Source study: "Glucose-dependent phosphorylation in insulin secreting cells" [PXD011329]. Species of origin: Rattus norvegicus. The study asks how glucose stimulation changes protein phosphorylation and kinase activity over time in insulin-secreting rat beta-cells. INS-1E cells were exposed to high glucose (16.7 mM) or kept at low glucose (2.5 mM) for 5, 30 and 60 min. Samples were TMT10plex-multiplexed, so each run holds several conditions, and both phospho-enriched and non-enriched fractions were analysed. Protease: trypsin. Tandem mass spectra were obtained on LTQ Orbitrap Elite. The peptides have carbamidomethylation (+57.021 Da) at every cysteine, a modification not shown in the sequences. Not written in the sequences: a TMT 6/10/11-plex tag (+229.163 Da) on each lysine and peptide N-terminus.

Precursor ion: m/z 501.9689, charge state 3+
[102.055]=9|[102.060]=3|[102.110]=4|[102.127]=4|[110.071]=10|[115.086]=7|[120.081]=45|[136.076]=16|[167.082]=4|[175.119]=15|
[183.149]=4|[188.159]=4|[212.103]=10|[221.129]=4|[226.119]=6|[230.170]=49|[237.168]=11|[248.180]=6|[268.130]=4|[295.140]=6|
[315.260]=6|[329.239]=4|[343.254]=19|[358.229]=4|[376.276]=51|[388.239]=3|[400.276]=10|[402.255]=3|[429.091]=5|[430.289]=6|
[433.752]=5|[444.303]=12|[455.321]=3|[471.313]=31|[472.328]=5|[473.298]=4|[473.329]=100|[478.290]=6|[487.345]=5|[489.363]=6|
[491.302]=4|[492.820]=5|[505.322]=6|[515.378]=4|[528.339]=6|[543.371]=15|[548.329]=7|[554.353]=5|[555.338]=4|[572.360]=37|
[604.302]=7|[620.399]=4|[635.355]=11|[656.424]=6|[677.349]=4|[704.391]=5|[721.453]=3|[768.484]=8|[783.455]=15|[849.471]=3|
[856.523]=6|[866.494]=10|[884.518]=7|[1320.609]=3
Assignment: LQTPNTFPK
Estimated probability: 0.99
Error: -0.9 ppm; Cleavages seen: 7 of 8; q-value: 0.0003; Source protein: Nucleolar and coiled-body phosphoprotein 1 (Nolc1, P41777); Organism: Rattus norvegicus
Ions assigned: y_2 at 473.329; y_1 at 376.276; intact tag at 230.170; imm(F) at 120.081; b_3 at 572.360; b_2 at 471.313; b_1 at 343.254; b_5 at 783.455; y_2 2+ at 237.168; b_6-H2O at 866.494; int(PN) at 212.103; a_1 at 315.260; b_3-H2O at 554.353; y_3 at 620.399; b_3-NH3 at 555.338; y_2-H2O at 455.321